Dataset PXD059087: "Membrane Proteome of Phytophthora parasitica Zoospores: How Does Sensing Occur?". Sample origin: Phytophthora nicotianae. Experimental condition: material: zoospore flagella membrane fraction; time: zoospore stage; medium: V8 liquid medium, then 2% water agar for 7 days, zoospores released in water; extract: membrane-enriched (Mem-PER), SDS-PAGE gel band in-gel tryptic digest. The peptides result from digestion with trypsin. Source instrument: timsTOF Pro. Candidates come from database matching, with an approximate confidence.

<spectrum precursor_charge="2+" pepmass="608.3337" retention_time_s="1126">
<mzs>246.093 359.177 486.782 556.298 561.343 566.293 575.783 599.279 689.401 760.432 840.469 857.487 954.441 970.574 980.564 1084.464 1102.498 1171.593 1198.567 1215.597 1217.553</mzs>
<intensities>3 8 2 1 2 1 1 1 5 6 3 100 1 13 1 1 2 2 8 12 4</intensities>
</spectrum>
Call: NMLPAQSTVVR, 99%
Modified residues: none | Elemental formula: C51H90N16O16S | Theoretical neutral mass: 1214.6441 Da | Cleavages seen: 5 of 10 | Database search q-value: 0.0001
Peak annotations: b2 = 246.093; b3 = 359.177; y5 = 561.343; y6 = 689.401; y7 = 760.432; y8-NH3 = 840.469; y8 = 857.487; y9 = 970.574